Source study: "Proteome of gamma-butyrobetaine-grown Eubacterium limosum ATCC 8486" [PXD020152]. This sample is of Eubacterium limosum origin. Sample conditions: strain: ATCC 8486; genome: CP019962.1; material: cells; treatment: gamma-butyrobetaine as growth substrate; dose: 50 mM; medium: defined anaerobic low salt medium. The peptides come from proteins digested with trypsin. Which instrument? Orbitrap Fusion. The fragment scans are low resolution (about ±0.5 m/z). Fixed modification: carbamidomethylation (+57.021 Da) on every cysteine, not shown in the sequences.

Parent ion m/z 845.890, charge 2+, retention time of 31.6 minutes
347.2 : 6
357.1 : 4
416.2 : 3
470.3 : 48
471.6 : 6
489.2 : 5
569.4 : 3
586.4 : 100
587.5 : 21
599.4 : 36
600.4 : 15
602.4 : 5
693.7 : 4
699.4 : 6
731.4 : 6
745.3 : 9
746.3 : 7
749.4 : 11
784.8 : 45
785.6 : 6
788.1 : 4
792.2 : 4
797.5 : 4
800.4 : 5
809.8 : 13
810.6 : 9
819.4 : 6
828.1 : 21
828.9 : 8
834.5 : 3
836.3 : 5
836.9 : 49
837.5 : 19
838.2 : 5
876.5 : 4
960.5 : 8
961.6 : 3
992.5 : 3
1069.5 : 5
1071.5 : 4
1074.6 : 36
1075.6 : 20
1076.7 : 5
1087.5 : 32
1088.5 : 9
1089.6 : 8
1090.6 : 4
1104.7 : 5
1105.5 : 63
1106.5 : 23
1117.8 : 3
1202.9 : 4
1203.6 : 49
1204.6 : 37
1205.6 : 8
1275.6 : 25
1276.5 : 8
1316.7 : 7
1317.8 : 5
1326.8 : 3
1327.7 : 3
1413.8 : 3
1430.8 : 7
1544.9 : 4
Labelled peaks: y4 = 489.2, y5 +P = 586.4, y6 +I = 699.4, y7 +T = 800.4, y8 +C = 960.5, y10 +WE = 1275.6, y13++ +GGV = 745.3, b5 = 416.2, b6 +W = 602.4, b7 +E = 731.4, b9 +CT = 992.5, b10 +I = 1105.5, b13 +PDL = 1430.8, b14 +N = 1544.9, y5-NH3 = 569.4, y9-H2O = 1071.5, y12-H2O = 1413.8, b10-H2O = 1087.5, precursor-H2O++ = 836.9, y5 isotope = 587.5, y8 isotope = 961.6, b10-H2O isotope = 1088.5, b10 isotope = 1106.5, y10 isotope = 1276.5
Interpretation: DSGGVWECTIPDLNK [near certain, 99%]
PTMs: only the fixed ones; Elemental formula: C72H111N19O26S; Monoisotopic mass: 1689.7668 Da; Share of listed intensity explained: 45%